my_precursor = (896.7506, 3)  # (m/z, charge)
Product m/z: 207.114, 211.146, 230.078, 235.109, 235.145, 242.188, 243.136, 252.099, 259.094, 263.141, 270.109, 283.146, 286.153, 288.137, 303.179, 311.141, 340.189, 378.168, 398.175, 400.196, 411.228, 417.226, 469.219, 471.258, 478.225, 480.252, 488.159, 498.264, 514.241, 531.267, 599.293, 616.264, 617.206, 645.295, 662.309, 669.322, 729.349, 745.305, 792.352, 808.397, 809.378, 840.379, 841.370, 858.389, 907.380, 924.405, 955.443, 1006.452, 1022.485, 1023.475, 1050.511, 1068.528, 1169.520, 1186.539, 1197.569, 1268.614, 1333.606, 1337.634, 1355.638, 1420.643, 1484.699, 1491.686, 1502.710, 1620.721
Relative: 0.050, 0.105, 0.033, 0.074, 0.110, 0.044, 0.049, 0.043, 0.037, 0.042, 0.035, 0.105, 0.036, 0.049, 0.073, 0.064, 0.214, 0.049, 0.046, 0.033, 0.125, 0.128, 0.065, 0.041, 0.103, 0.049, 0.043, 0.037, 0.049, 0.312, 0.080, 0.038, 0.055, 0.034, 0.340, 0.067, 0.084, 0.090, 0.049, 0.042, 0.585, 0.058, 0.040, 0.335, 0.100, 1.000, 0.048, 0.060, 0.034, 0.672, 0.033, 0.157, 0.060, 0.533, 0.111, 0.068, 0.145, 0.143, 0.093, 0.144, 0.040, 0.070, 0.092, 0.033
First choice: IKNDEEEPLEASFYVDFMNNQR - firm, 99%
Error: +4.7 ppm | Backbone bonds with an ion: 17 of 21 | Precursor neutral mass: 2687.230 Da
Matched peaks: 207.11 is int(SF-CO); 211.15 is int(PL); 230.08 is int(ND); 235.11 is int(SF); 235.15 is int(YV-CO); 242.19 is b(2); 243.14 is int(LE); 259.09 is int(EE); 263.14 is int(YV); 283.15 is int(FY-CO); 286.15 is y(2)-NH3; 303.18 is y(2); 311.14 is int(FY); 340.19 is int(EPL); 378.17 is int(YVD); 398.18 is int(SFY); 400.20 is y(3)-NH3; 411.23 is int(PLEA); 417.23 is y(3); 469.22 is b(8)-H2O²⁺; 471.26 is b(4); 478.23 is b(8)²⁺; 514.24 is y(4)-NH3; 531.27 is y(4); 599.29 is b(10)²⁺; 662.31 is y(5); 669.32 is b(12)-H2O²⁺; 729.35 is b(6); 792.35 is y(6)-NH3; 809.38 is y(6); 840.38 is b(7)-H2O; 841.37 is b(7)-NH3; 858.39 is b(7); 907.38 is y(7)-NH3; 924.41 is y(7); 955.44 is b(8); 1006.45 is y(8)-NH3; 1023.48 is y(8); 1050.51 is b(9)-H2O; 1068.53 is b(9); 1169.52 is y(9)-NH3; 1186.54 is y(9); 1197.57 is b(10); 1268.61 is b(11); 1333.61 is y(10); 1337.63 is b(12)-H2O; 1355.64 is b(12); 1420.64 is y(11); 1484.70 is b(13)-H2O; 1491.69 is y(12); 1502.71 is b(13); 1620.72 is y(13)

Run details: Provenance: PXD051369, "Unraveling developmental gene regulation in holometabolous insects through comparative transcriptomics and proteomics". Sampled organism(s): Bombyx mori. Conditions of this sample: material: whole animal; time: egg, freshly laid (white); stage: egg. Proteins were digested with trypsin. The fragmentation method was HCD, and the measurements were made on Orbitrap Exploris 480.